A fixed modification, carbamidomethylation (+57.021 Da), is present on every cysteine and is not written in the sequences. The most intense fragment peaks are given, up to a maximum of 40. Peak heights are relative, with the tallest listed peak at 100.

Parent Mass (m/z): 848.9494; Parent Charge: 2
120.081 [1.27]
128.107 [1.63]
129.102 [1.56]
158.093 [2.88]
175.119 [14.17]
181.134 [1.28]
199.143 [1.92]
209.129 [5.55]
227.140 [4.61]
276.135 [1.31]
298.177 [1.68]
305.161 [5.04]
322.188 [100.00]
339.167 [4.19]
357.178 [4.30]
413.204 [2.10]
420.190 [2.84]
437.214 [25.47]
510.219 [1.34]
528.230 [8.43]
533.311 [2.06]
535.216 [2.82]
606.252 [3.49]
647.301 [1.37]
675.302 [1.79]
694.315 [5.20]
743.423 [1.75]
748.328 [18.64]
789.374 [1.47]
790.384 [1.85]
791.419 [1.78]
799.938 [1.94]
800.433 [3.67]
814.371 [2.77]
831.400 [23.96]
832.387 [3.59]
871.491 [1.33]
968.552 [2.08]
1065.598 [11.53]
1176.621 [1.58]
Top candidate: EVQFQPPGAPLEKEK, probable, 90%
PTMs: none
Molecular formula: C77H121N19O24
Theoretical neutral mass: 1695.8832 Da
Explained intensity: 11%
Backbone bonds with an ion: 5 of 14
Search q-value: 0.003
Fragment assignments:
120.081 [1.27] (imm(F))
128.107 [1.63] (?)
129.102 [1.56] (y1-H2O+)
158.093 [2.88] (?)
175.119 [14.17] (?)
181.134 [1.28] (?)
199.143 [1.92] (?)
209.129 [5.55] (?)
227.140 [4.61] (?)
276.135 [1.31] (?)
298.177 [1.68] (?)
305.161 [5.04] (?)
322.188 [100.00] (?)
339.167 [4.19] (b3-H2O+)
357.178 [4.30] (b3+)
413.204 [2.10] (?)
420.190 [2.84] (?)
437.214 [25.47] (?)
510.219 [1.34] (?)
528.230 [8.43] (?)
533.311 [2.06] (y10++)
535.216 [2.82] (?)
606.252 [3.49] (?)
647.301 [1.37] (?)
675.302 [1.79] (?)
694.315 [5.20] (?)
743.423 [1.75] (y6+)
748.328 [18.64] (?)
789.374 [1.47] (?)
790.384 [1.85] (?)
791.419 [1.78] (?)
799.938 [1.94] (?)
800.433 [3.67] (?)
814.371 [2.77] (?)
831.400 [23.96] (?)
832.387 [3.59] (?)
871.491 [1.33] (y8+)
968.552 [2.08] (y9+)
1065.598 [11.53] (y10+)
1176.621 [1.58] (y11-NH3+)

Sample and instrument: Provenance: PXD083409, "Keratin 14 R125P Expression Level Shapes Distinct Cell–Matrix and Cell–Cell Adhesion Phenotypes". Biological source: Homo sapiens. Sample conditions: material: integrin adhesion complexes from keratinocytes; time: 72 h culture; extract: DTBP-crosslinked integrin adhesion complex isolation, in-gel trypsin digestion. Protease: trypsin. Instrument for these spectra: Q Exactive HF.